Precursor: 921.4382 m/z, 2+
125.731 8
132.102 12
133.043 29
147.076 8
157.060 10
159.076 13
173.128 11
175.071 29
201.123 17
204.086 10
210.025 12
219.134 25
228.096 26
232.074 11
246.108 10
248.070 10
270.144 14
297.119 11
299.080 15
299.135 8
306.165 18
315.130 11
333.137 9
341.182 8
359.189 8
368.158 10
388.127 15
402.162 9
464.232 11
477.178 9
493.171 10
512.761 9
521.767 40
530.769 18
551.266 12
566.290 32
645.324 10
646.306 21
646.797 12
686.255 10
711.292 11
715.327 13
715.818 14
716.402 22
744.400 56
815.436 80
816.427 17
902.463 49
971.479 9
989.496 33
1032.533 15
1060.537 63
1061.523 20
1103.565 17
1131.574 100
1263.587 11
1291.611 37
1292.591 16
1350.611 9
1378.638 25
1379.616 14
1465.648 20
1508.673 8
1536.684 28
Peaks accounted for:
* 132.102 = y1+
* 133.043 = C(cam) immonium
* 147.076 = internal SS-CO
* 157.060 = internal SS-H2O
* 159.076 = internal AS
* 173.128 = a2+
* 175.071 = internal SS
* 201.123 = b2+
* 219.134 = y2+
* 228.096 = internal ASS-H2O
* 232.074 = internal AC[+57.0215]
* 246.108 = internal ASS
* 248.070 = internal C[+57.0215]S
* 270.144 = b3-H2O+
* 306.165 = y3+
* 359.189 = y4-H2O+
* 464.232 = y5+
* 521.767 = b11-H2O++
* 530.769 = b11++
* 551.266 = y6+
* 566.290 = b12++
* 645.324 = b6+
* 646.306 = b13++
* 711.292 = y7+
* 716.402 = a7+
* 744.400 = b7+
* 815.436 = b8+
* 902.463 = b9+
* 971.479 = b10-H2O+
* 989.496 = b10+
* 1060.537 = b11+
* 1131.574 = b12+
* 1291.611 = b13+
* 1378.638 = b14+
* 1465.648 = b15+
* 1536.684 = b16+
Candidate: SLSRSNVASSAAC[+57.0215]SSASSL
Confidence in the match: confident
Formula: C71H124N24O31S
Monoisotopic mass: 1840.8585 Da
Precursor error: +1.8 ppm
Explained intensity: 74%
From protein: Alpha-internexin (INA, Q16352)
Precursor neutral mass: 1840.862 Da
Stretches of unproven order: S1-L2, S3-N6

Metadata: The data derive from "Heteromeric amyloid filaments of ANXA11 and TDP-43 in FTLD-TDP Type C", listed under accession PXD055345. Material from Homo sapiens was analysed. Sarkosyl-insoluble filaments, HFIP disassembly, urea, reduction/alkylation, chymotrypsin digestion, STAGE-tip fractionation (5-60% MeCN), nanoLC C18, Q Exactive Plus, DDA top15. Conditions of this sample: material: prefrontal cortex, sarkosyl-insoluble filament extract; clinical group: FTLD-TDP type C; extract: sarkosyl-insoluble, chymotrypsin digest; fraction: 4. The protein sample was treated with chymotrypsin for digestion. Fragmentation by HCD; spectra measured on Q Exactive Plus.